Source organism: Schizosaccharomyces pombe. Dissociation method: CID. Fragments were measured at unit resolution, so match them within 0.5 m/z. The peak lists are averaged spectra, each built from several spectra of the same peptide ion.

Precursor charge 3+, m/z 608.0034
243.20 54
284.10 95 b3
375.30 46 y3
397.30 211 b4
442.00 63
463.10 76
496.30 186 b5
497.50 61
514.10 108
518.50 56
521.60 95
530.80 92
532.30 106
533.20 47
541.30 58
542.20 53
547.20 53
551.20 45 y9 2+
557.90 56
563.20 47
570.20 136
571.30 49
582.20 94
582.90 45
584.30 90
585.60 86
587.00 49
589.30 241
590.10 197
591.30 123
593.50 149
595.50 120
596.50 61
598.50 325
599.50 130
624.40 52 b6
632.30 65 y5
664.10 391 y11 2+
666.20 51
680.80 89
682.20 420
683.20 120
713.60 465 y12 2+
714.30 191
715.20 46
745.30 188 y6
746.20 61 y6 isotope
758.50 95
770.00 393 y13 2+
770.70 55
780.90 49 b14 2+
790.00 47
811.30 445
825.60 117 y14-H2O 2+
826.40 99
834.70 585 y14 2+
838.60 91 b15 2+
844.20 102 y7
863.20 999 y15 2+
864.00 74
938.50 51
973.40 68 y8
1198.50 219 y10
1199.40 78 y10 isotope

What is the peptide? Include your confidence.
  PGELVKPQEVIQELDK - secure

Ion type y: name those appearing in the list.
y3, y5, y6, y7, y8, y9, y10, y11, y12, y13, y14 and y15.

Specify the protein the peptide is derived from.
Acetolactate synthase, mitochondrial (ilv1, P36620), residues 465 to 480.

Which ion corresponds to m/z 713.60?
The identity of the m/z 713.60 peak is y12 2+: the last 12 residues (VKPQEVIQELDK), charge 2+.

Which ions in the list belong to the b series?
b3, b4, b5, b6, b14 and b15.